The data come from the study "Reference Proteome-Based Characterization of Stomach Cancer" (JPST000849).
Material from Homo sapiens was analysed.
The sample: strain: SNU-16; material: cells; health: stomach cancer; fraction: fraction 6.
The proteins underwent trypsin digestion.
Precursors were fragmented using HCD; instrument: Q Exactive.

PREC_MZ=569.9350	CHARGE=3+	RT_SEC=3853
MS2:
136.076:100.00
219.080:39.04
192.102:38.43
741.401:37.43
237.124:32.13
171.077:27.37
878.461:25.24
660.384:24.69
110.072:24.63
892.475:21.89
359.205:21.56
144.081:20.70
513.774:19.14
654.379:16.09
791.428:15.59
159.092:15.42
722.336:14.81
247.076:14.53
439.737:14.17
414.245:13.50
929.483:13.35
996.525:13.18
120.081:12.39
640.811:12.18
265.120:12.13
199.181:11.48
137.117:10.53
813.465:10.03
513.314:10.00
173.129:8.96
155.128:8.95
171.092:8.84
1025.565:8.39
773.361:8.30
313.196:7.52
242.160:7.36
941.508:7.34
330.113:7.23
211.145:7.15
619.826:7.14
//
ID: YTYSEWHSFTQPR(+6)
P(correct): 90%
Mods: a heavy SILAC label on R13
Elemental formula: C73[13C]6H104N20O23
Precursor error: +2.8 ppm
Intensity explained: 39%
Cleavages seen: 4 of 12
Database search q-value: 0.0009
Order not fixed by the main ion series: Y1-T2, S4-W6, S8-R13
Peak assignments: immonium H (110.07), immonium F (120.08), immonium Y (136.08), immonium W (159.09), a2 (237.12), b2 (265.12), y7^2 (439.74), y10^2 (640.81), y6 (741.40), y7 (878.46)